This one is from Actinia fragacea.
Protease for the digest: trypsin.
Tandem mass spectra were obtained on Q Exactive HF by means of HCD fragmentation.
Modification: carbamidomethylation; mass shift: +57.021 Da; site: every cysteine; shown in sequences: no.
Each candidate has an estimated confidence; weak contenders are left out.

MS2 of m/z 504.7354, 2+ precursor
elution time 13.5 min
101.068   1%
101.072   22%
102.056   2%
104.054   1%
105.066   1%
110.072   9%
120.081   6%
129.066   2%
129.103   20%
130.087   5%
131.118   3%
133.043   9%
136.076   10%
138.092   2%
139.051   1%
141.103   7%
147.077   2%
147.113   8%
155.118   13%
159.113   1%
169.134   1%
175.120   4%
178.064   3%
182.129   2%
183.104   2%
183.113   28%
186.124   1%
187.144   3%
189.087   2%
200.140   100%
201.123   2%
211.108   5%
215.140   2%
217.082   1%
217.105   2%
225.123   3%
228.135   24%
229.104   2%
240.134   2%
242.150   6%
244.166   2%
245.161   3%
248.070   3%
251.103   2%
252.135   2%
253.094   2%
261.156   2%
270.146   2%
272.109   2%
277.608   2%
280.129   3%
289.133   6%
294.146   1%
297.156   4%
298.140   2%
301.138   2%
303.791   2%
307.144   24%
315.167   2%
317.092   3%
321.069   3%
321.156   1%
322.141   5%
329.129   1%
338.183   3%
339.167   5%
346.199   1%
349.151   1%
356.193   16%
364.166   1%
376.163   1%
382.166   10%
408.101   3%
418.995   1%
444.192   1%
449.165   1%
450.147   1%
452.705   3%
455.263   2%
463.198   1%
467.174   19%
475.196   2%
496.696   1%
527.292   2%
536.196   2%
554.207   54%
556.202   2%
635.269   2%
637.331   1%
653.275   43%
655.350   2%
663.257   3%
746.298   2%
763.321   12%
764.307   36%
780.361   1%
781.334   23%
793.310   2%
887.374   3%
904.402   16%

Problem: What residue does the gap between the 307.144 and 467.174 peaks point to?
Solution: The distance between the peaks is 160.030, which fits the residue mass of cysteine (C) with carbamidomethylation, 160.031.

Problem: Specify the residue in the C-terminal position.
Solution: Lysine (K).

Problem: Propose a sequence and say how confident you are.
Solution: NLQVSCCK
Match probability: 99%
Could also be: none in contention

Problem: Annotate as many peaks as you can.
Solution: immonium Q 101.072 | y1-H2O 129.103 | y1-NH3 130.087 | immonium C(cam) 133.043 | y1 147.113 | a2 200.140 | b2-NH3 211.108 | b2 228.135 | int(LQ) 242.150 | int(SC) 248.070 | y4++ 277.608 | y2-H2O 289.133 | int(QVS-H2O) 297.156 | y2 307.144 | int(QVS) 315.167 | int(CC) 321.069 | b3-H2O 338.183 | b3-NH3 339.167 | b3 356.193 | y6-H2O++ 382.166 | int(SCC) 408.101 | y3-H2O 449.165 | y3-NH3 450.147 | b4 455.263 | y3 467.174 | int(QVSC) 475.196 | y4-H2O 536.196 | y4 554.207 | y5-H2O 635.269 | y5 653.275 | y6-H2O 763.321 | y6-NH3 764.307 | y6 781.334

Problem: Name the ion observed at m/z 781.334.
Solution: It is y6 at m/z 781.334: the last 6 residues (QVSCCK), charge 1+.

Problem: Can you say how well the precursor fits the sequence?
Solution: Calc. m/z 504.7337, error +3.4 ppm.